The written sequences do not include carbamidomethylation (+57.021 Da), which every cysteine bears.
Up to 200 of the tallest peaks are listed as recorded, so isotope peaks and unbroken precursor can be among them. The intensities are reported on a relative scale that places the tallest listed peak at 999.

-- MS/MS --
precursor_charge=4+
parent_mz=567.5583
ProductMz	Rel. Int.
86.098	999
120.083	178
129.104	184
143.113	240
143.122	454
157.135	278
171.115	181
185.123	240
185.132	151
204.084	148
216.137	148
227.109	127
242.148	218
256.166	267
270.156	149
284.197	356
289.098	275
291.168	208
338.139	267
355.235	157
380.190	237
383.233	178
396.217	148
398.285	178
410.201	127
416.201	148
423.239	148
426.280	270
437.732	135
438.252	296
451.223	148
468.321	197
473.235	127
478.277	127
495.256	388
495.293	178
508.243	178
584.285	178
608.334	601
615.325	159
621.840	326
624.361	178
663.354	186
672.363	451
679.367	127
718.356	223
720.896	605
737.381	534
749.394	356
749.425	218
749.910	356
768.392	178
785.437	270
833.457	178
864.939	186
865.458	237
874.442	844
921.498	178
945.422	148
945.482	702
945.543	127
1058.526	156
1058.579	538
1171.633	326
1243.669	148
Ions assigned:
y3	291.17
y5	495.26
y6	608.33
y7	737.38
y8	874.44
y8^2+	437.73
y9	945.48
y9^2+	473.24
y10	1058.58
y11	1171.63
y12^2+	621.84
y13^2+	672.36
y14^2+	720.90
y15^2+	749.39
y17^2+	864.94
y18^2+	921.50
b2	171.12
b3	284.20
b4	355.24
y1-H2O	129.10
y2-H2O	216.14
y13-H2O^2+	663.35
internal IAA	256.17
internal CAG	289.10
imm(L/I)	86.10
imm(F)	120.08
Best candidate: GLIAAICAGPTALLAHEIGFGSK
Confidence: 99%
Lower-ranked matches: -
PTMs: only the fixed ones
Formula: C102H167N27O29S
Theoretical neutral mass: 2266.2144 Da
Cleavages seen: 17 of 22
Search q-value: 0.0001
Protein's organism: Homo sapiens

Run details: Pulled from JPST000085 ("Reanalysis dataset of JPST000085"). Taxon: Homo sapiens. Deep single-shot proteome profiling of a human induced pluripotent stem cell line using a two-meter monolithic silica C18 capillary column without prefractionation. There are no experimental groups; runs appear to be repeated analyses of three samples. Sample details: strain: 585A1 induced pluripotent stem cell line; material: cells. Digestion of the proteins employed trypsin. For these measurements the instrument was TripleTOF 5600.